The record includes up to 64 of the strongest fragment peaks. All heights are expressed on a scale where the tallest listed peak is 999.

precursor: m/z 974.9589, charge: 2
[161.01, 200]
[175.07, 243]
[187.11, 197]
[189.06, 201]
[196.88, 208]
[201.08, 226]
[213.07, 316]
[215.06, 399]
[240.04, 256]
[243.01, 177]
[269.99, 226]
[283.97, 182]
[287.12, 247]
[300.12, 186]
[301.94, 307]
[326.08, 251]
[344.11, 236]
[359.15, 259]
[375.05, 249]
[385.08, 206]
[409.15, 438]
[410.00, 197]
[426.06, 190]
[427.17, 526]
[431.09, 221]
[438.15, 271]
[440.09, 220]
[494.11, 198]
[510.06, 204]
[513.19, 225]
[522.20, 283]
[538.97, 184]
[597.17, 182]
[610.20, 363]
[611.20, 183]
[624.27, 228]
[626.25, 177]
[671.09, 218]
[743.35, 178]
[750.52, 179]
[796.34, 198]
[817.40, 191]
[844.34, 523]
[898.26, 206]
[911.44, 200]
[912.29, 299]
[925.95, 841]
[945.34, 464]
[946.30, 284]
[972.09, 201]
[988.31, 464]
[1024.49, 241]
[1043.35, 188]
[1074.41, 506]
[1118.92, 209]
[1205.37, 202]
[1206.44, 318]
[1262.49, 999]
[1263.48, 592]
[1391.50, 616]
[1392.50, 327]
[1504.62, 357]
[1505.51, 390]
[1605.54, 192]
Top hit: ETLTLEGMETSMSNLHR (highly likely, 95%)
Modifications: none
Calculated monoisotopic mass: 1947.9030 Da
Intensity explained: 40%
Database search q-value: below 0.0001
Ions assigned: y1 at 175.07; b2-18 at 213.07; b3-18 at 326.08; b3 at 344.11; b4-18 at 427.17; y4-17 at 522.20; y5 at 626.25; y7 at 844.34; y8 at 945.34; y8 iso1 at 946.30; y9 at 1074.41; y10 at 1205.37; y11 at 1262.49; y11 iso1 at 1263.48; y12 at 1391.50; y12 iso1 at 1392.50; y13 at 1504.62; y13 iso1 at 1505.51; y14 at 1605.54

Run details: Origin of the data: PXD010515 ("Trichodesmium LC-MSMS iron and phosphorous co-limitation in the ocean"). Organism: Trichodesmium erythraeum IMS101. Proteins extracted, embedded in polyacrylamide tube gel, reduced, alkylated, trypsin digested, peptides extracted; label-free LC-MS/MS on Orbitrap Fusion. The sample: strain: IMS101. Digestion enzyme: trypsin. Instrument for these spectra: Orbitrap Fusion. Fragment tolerance: 0.5 m/z.